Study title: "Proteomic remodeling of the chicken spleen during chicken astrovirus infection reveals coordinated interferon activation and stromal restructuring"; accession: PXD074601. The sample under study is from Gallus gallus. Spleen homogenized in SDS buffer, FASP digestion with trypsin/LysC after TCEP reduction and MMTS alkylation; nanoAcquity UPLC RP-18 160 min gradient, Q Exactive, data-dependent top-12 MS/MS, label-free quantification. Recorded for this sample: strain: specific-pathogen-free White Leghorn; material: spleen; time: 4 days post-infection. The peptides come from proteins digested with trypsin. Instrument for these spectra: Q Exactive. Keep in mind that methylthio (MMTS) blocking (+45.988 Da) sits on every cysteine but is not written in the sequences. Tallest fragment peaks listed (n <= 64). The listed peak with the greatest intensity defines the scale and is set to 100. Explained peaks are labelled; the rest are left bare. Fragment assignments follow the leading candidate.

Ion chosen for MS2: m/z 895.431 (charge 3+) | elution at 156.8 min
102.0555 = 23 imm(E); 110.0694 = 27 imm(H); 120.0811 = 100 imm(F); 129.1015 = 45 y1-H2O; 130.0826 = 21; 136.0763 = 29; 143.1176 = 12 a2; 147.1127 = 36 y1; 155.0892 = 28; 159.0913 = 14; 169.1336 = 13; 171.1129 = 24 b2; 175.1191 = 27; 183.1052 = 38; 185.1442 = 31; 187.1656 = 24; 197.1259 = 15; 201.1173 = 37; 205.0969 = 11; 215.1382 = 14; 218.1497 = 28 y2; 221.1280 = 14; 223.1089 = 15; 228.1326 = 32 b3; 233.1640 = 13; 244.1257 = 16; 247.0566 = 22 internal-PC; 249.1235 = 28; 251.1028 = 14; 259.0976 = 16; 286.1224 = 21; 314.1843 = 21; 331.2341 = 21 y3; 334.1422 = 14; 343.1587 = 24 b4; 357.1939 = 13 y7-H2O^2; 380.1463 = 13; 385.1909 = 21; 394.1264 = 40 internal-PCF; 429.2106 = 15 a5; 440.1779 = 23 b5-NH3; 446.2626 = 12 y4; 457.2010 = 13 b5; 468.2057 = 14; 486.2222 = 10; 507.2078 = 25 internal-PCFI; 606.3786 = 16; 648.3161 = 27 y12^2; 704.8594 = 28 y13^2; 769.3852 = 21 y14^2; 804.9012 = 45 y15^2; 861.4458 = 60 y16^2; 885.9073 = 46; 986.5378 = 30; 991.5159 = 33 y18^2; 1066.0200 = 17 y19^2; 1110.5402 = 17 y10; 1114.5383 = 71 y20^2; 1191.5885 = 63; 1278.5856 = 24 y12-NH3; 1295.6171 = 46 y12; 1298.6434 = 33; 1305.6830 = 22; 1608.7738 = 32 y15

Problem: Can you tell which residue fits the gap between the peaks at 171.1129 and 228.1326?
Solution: The match is glycine (G): gap 57.0197, residue mass 57.0215.

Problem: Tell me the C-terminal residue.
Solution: K, that is, lysine.

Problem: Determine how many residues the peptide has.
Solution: Peptide length = 25 residues.

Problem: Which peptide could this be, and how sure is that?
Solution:
  IGGDNPCFIIAEIGQNHQGDLDIAK (99%)

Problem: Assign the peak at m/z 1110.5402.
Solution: m/z 1110.5402: y10, the last 10 residues (NHQGDLDIAK), charge 1+.